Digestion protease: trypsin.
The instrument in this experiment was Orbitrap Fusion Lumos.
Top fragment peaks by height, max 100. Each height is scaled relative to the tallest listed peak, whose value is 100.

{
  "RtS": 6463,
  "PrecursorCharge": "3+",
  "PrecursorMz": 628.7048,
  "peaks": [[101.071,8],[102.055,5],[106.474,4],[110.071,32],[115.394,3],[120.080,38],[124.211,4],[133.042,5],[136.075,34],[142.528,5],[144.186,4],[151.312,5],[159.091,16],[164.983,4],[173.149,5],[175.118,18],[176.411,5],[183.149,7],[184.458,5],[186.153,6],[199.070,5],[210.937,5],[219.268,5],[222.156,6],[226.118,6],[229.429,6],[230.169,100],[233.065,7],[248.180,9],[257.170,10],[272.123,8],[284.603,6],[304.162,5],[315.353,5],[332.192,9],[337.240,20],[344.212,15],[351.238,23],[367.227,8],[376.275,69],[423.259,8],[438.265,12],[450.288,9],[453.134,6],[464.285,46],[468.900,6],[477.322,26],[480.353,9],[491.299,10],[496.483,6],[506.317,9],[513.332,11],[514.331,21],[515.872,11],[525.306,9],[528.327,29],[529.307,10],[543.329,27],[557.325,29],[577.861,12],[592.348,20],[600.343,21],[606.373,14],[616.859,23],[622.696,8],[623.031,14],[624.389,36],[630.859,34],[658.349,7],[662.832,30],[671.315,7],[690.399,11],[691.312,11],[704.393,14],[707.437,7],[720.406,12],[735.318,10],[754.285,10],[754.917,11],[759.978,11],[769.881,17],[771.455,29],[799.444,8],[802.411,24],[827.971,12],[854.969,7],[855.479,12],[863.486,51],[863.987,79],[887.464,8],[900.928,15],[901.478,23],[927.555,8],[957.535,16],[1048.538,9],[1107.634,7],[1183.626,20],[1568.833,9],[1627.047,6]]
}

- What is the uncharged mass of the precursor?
  In daltons, 1883.093, from (m/z − 1.00728) × 3.

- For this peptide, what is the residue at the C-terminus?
  That is lysine (K).

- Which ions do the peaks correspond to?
  376.275 y1 +K[+229.1629]
477.322 y2 +T
624.389 y3 +F
771.455 y4 +F
957.535 y5 +W
1183.626 y7 +PE
344.212 b1 +[+229.1629]-N
351.238 b2^2 +K[+229.1629]
927.555 b4 +PE
464.285 b4^2
557.325 b5^2 +W
630.859 b6^2 +F
704.393 b7^2 +F
754.917 b8^2 +T
606.373 y3-H2O
622.696 parent-H2O^3
623.031 parent-NH3^3
102.055 imm. E
120.080 imm. F
159.091 imm. W
230.169 tag ion

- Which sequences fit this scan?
  [+229.1629]-NK[+229.1629]PEWFFTK[+229.1629]
ID confidence: 99%
Alternatives: none

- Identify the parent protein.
  Glutathione-dependent dehydroascorbate reductase (GSTO1, A0ABI7VZF3), residues 166 to 174.

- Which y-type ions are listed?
  y1, y2, y3, y4, y5 and y7.

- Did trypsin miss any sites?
  The peptide contains none.